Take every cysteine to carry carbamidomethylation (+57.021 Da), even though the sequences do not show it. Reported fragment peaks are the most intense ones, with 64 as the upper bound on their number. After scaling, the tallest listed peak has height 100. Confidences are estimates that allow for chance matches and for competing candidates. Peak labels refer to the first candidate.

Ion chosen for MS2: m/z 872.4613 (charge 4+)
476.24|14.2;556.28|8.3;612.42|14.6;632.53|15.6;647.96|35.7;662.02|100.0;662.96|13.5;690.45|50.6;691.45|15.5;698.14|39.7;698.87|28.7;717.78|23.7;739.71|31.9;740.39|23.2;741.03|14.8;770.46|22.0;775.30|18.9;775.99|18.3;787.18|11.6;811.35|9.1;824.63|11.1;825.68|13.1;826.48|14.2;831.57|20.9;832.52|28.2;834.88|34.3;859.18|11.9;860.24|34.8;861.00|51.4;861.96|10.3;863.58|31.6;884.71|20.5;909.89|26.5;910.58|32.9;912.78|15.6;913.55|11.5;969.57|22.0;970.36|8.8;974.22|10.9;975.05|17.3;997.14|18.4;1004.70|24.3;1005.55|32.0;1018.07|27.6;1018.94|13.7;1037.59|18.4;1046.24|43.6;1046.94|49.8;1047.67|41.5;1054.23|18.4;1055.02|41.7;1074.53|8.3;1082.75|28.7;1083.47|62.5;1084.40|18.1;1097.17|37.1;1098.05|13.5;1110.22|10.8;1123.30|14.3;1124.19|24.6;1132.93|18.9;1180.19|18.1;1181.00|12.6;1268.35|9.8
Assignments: {"y8": 824.63, "y13(2+)": 662.02, "y14(2+)": 690.45, "y18(2+)": 860.24, "y19(2+)": 909.89, "y21(2+)": 1018.07, "y22(2+)": 1046.94, "y23(2+)": 1097.17, "y24(2+)": 1132.93, "b12(2+)": 612.42, "b13(2+)": 647.96, "b16(2+)": 770.46, "b17(2+)": 834.88, "b18(2+)": 884.71, "b22(2+)": 1055.02, "b23(2+)": 1083.47, "y22(3+) or b14(2+)": 698.14, "b20(2+) or a10": 969.57}
Possible peptides:
1) DATNGKPDVVIIATGSEVGLAVGAADQLAAEGIHAR: very high
Mods: none
Calculated monoisotopic mass: 3485.8114 Da
Precursor error: +1.3 ppm
Explained intensity: 42%
Bond coverage: 10 of 35
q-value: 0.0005
Protein: Transketolase (tkt, A0A7X2HSP1)

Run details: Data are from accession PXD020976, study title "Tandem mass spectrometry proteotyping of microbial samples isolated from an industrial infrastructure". Digestion of the proteins employed trypsin. Data acquired on LTQ Orbitrap. MS2 resolution: low (0.5 m/z tolerance).